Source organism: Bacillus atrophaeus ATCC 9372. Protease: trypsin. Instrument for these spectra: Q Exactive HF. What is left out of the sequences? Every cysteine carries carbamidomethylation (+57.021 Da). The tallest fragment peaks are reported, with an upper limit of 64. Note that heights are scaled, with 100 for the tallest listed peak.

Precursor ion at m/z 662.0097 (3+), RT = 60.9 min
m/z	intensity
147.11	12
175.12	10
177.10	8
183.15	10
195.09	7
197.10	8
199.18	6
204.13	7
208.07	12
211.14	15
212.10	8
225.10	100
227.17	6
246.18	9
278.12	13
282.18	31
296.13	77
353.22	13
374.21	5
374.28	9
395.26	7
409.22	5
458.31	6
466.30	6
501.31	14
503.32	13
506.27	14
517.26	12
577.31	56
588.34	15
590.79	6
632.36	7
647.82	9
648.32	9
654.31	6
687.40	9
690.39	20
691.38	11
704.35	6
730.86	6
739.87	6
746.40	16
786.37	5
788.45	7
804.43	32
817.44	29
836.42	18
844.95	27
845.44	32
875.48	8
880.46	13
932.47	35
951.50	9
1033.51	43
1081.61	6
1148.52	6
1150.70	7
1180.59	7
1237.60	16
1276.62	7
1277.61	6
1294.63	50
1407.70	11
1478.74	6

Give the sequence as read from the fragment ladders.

Taking the precursor at m/z 662.0097 with its charge of 3+, we get a neutral mass of 1983.007 Da.

Starting from water plus a proton (19.018), the y series reads from the C-terminus:
y1 147.11: +128.09 = K
y2 246.18: +99.07 = V
y3 374.28: +128.10 = K
y4 503.32: +129.04 = E
y5 632.36: +129.04 = E
y6 746.40: +114.04 = N
y7 817.44: +71.04 = A
y8 932.47: +115.03 = D
y9 1033.51: +101.04 = T
y10 1180.59: +147.08 = F
y11 1237.60: +57.01 = G
y12 1294.63: +57.03 = G
y13 1407.70: +113.07 = L/I
y14 1478.74: +71.04 = A
Remainder from the last y ion to MH+: 505.27 = an unresolved gap

b-ion series, N-terminus onward, starting at 1.007 (a proton):
b2 225.10: +224.09 = tentatively H + S, order unknown
b3 296.13: +71.03 = A
b5 506.27: +210.14 = tentatively L/I + P, order unknown
b6 577.31: +71.04 = A
b7 690.39: +113.08 = L/I
b(n) 804.43: +114.04 = a mass that would fit N, or G + G
b(n) 951.50: +147.07 = F

The steps fix <gap 224.09>A<gap 210.14>ALGGFTDANEEKVK, where a mass stands for residues that they leave open. L is written for L/I.

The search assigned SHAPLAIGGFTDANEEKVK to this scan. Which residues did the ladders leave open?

Gap 224.09 -> SH (224.091)
Gap 210.14 -> PL (210.137)
Its calculated mass is 1983.006 Da, and the precursor gives 1983.007.

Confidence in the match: 99%
Annotated peaks: {"147.11": "y1", "183.15": "PL-CO internal", "197.10": "a2", "211.14": "PL internal", "225.10": "b2", "246.18": "y2", "278.12": "b3-H2O", "282.18": "APL internal", "296.13": "b3", "353.22": "APLA internal", "374.21": "b8^2+", "374.28": "y3", "395.26": "PLAI internal", "409.22": "y7^2+", "503.32": "y4", "506.27": "b5", "517.26": "y9^2+", "577.31": "b6", "590.79": "y10^2+", "632.36": "y5", "647.82": "y12^2+", "648.32": "y12^2+ isotope", "690.39": "b7", "704.35": "y13^2+", "739.87": "y14^2+", "746.40": "y6", "804.43": "b9", "817.44": "y7", "844.95": "y16^2+", "845.44": "y16^2+ isotope", "880.46": "y17^2+", "932.47": "y8", "951.50": "b10", "1033.51": "y9", "1180.59": "y10", "1237.60": "y11", "1276.62": "y12-H2O", "1277.61": "y12-NH3", "1294.63": "y12", "1407.70": "y13", "1478.74": "y14"}